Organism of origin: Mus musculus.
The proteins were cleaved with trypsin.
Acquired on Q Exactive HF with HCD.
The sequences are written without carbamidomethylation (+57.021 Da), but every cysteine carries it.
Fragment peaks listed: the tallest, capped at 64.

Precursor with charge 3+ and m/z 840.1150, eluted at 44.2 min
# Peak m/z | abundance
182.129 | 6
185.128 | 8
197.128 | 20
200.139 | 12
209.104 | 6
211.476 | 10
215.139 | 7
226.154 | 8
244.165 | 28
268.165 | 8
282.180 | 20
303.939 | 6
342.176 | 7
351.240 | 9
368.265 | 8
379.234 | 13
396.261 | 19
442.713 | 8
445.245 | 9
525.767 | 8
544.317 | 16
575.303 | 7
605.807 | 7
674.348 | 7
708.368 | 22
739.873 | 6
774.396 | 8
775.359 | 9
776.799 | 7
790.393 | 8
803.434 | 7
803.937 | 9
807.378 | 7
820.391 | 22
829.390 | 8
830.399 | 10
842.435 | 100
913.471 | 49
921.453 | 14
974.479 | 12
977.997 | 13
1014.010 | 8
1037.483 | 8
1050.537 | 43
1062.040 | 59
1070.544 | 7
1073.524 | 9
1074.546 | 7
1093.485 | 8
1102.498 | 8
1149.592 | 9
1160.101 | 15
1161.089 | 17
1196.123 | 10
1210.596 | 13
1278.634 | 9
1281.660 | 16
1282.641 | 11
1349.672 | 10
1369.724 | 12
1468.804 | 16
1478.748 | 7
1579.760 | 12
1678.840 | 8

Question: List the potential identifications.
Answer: KAPVPALYVTEAEVHAPASQSQPK (very high)

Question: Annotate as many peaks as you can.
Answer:
b2-H2O: 182.129
internal AL: 185.128
internal PV: 197.128
b2: 200.139
internal HA: 209.104
y2-H2O: 226.154
y2: 244.165
internal APV: 268.165
internal PAL: 282.180
a4: 368.265
b4-NH3: 379.234
b4: 396.261
internal PALY: 445.245
y10++: 525.767
y11++: 575.303
y6: 674.348
y14++: 739.873
y15++: 790.393
b15++: 803.434
b15++ isotope: 803.937
y8: 842.435
y9: 913.471
y17++: 921.453
y18++: 977.997
y10: 1050.537
y20++: 1062.040
y11: 1149.592
y22++: 1160.101
y12: 1278.634
y13: 1349.672
b13: 1369.724
b14: 1468.804
y15: 1579.760
y16: 1678.840

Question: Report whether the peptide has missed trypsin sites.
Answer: Missed cleavages: 1; C-terminal to K1.